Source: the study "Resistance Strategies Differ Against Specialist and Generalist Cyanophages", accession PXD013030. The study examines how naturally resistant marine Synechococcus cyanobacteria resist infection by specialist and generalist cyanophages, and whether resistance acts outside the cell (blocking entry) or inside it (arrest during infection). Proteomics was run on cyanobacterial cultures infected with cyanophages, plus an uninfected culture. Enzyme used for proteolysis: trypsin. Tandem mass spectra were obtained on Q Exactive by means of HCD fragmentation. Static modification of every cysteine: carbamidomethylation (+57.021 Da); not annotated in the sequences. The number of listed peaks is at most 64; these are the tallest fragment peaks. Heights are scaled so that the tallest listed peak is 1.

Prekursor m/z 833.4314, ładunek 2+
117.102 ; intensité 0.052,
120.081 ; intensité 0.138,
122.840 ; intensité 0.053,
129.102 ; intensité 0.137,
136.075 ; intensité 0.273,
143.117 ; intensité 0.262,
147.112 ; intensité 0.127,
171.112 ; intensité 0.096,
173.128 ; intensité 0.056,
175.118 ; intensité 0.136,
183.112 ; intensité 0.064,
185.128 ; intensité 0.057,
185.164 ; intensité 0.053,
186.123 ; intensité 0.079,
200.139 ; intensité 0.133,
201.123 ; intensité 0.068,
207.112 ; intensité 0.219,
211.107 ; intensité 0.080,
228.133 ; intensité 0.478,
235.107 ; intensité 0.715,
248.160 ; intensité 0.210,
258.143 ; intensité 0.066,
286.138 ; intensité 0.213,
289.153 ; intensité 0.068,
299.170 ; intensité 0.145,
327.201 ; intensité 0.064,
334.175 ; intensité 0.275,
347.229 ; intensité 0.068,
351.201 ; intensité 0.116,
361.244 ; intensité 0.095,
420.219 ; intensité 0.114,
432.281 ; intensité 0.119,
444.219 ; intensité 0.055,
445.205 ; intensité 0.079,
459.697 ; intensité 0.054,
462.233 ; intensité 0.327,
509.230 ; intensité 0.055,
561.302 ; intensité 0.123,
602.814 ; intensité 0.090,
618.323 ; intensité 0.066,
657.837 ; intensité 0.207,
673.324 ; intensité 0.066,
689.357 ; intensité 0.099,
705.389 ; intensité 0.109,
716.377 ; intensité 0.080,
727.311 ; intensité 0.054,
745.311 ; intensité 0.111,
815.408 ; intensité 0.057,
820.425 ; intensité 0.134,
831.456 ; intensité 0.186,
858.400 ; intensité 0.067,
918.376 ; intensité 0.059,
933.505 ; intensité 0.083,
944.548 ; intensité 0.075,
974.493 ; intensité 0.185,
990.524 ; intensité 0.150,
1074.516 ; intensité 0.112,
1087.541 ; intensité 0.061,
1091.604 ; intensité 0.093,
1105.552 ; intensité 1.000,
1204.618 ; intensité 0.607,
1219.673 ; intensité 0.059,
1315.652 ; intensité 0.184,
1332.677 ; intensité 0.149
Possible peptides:
1) YAVQVN(+0.98)GLDCLAITK (prob. 0.99)
PTMs: deamidation on N6; Chemical formula: C73H120N18O24S; Calculated monoisotopic mass: 1664.8444 Da; Precursor mass error: +2.3 ppm; Intensity explained: 73%; Observed mass: 1664.848 Da; Order taken from the database: Y1-A2, C10-L11
Fragment ions:
147.112  y1
248.160  y2
361.244  y3
432.281  y4
705.389  y6
820.425  y7
933.505  y8
990.524  y9
1105.552  y10
1204.618  y11
602.814  y11^2
1332.677  y12
716.377  y13^2
235.107  b2
334.175  b3
462.233  b4
561.302  b5
129.102  y1-H2O
1087.541  y10-H2O
1315.652  y12-NH3
657.837  y12-H2O^2
444.219  b4-H2O
445.205  b4-NH3
207.112  a2
143.117  AV-CO internal
171.112  AV internal
185.128  LA internal
200.139  VQ-CO internal
228.133  VQ internal
286.138  N(+0.98)GL internal
299.170  AVQ internal
327.201  VQV internal
136.075  imm. Y